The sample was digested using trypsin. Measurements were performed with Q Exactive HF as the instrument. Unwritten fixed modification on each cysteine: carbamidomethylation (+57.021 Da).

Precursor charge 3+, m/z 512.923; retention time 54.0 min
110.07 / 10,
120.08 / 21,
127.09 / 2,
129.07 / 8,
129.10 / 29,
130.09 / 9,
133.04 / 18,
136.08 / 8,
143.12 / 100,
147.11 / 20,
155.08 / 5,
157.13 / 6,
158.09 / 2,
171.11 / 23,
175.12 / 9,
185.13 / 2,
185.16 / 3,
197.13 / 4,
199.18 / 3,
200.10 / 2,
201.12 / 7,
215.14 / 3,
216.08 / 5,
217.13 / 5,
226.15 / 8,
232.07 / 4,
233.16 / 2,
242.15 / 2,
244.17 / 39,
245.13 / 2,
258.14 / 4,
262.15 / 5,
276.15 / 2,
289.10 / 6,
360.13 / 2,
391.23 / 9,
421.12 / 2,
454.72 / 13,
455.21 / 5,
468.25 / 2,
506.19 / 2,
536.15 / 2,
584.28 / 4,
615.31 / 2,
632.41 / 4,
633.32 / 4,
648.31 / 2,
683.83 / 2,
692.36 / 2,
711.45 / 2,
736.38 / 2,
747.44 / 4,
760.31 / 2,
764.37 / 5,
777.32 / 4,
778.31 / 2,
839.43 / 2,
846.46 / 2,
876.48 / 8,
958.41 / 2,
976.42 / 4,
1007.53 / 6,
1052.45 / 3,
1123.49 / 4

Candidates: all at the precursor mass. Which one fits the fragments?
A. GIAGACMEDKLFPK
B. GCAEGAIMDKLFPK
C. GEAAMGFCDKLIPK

(A)
Matched fragment ions of the b and y series: 12 for A, 6 for B and 2 for C.

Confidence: 99%
Peak identities: {"a2": 143.12, "y2": 244.17, "y1-H2O": 129.10, "b2": 171.11, "imm(F)": 120.08, "y1": 147.11, "imm(C(cam))": 133.04, "y1-NH3": 130.09, "y3": 391.23, "y2-H2O": 226.15, "y7": 876.48, "AG internal": 129.07, "GAC internal": 289.10, "y8": 1007.53, "IA-CO internal": 157.13, "y5": 632.41, "y6": 747.44, "y9++": 584.28, "AC internal": 232.07, "y12++": 683.83, "AGAC internal": 360.13, "b3": 242.15, "AGA internal": 200.10, "CME internal": 421.12, "y11++": 648.31, "CMED internal": 536.15, "FP internal": 245.13, "IA internal": 185.13}